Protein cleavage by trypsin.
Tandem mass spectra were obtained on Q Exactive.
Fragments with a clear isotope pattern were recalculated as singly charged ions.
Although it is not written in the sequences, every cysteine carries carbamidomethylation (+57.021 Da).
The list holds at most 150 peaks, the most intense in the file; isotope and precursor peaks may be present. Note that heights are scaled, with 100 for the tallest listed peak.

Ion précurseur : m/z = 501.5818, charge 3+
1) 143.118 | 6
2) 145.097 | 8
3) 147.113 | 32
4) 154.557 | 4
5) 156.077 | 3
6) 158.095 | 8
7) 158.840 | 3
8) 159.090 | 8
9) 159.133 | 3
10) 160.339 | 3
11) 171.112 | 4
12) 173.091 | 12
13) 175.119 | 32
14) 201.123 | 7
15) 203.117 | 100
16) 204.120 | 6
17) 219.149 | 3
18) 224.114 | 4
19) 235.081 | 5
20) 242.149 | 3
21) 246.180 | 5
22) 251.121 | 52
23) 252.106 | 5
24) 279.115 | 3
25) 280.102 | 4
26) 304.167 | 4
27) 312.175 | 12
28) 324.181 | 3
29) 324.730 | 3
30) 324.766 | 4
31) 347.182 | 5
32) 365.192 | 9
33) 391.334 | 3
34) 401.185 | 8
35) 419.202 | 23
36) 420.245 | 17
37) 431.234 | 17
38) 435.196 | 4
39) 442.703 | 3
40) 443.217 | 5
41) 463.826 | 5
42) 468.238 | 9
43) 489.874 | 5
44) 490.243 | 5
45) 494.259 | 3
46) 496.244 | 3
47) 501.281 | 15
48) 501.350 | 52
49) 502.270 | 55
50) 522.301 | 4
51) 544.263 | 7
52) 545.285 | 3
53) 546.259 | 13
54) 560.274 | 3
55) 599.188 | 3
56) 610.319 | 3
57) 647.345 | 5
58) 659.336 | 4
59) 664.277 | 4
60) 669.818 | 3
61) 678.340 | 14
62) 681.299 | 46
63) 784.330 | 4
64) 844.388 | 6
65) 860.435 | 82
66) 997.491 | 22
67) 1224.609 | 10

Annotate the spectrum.
y1 at 147.113, y2 at 246.180, y4 at 420.245, y8 at 860.435, y9 at 997.491, y11 at 1224.609, y12(2+) at 678.340, b2 at 279.115, b7(2+) at 435.196, y9-18(2+) at 490.243, b12-18(2+) at 669.818, a2 at 251.121, internal LNH at 365.192

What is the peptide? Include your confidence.
FMLNHPEVDSSVK (confidence 99%)

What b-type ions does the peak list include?
b2 and b7.

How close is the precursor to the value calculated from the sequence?
The m/z should be 501.5818 in theory, so the error is 0.0 ppm.

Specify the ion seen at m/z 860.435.
The ion y8 gives the peak at m/z 860.435; it corresponds to the last 8 residues (PEVDSSVK), charge 1+.

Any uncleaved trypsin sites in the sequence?
None present.